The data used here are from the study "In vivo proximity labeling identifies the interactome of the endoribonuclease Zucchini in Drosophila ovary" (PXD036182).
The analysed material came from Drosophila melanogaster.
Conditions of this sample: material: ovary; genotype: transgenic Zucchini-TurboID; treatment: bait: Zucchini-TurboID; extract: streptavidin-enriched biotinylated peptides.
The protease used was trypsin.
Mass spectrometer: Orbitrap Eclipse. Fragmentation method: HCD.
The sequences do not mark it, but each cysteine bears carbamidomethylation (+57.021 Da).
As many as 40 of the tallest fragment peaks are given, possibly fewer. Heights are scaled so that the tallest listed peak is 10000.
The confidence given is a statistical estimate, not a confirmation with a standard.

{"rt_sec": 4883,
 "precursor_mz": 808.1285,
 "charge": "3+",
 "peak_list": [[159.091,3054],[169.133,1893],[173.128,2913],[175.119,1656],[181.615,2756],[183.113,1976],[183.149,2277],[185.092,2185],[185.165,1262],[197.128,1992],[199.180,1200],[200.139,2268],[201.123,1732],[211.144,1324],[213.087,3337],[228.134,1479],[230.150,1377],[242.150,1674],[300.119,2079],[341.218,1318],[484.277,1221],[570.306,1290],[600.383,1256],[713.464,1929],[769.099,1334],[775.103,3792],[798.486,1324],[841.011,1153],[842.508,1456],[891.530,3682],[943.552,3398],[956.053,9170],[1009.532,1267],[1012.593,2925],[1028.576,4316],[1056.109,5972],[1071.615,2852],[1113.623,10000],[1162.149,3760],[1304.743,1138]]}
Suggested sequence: VPDSLETLRVQIQTELLNVVR (99%)
Explained intensity: 76% | Measured neutral mass: 2421.364 Da
Labelled peaks: 175.119 (y1) | 600.383 (y5) | 713.464 (y6) | 842.508 (y7) | 943.552 (y8) | 1071.615 (y9) | 841.011 (y14^2) | 891.530 (y15^2) | 956.053 (y16^2) | 1012.593 (y17^2) | 1056.109 (y18^2) | 1113.623 (y19^2) | 1162.149 (y20^2) | 775.103 (y20^3) | 197.128 (b2) | 169.133 (a2) | 173.128 (internal SL-CO) | 183.113 (internal SL-H2O) | 185.092 (internal PD-CO) | 200.139 (internal VQ-CO) | 201.123 (internal SL) | 213.087 (internal PD) | 228.134 (internal VQ) | 242.150 (internal QI) | 300.119 (internal PDS) | 341.218 (internal VQI)